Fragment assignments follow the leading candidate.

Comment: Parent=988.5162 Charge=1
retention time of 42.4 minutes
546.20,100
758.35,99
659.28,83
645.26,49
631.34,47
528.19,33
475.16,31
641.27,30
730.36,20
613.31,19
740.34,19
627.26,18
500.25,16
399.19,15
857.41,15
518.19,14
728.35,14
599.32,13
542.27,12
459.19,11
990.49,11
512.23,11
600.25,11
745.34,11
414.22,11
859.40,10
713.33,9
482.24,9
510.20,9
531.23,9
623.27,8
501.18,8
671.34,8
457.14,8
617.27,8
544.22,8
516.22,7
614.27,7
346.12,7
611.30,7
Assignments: 346.12 b3, 475.16 b4, 546.20 b5, 659.28 b6, 758.35 b7, 857.41 b8, 528.19 b5-H2O, 641.27 b6-H2O, 740.34 b7-H2O, 730.36 a7
Best match: SEEEAIVVL
ID confidence: toss-up
Alternatives: TEDEAVLVL (toss-up)
Neutral mass: 987.509 Da

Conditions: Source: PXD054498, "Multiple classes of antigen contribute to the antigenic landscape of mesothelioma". The material is from Homo sapiens. No protease was used to prepare these peptides. MS used: Bruker Daltonics timsTOF series.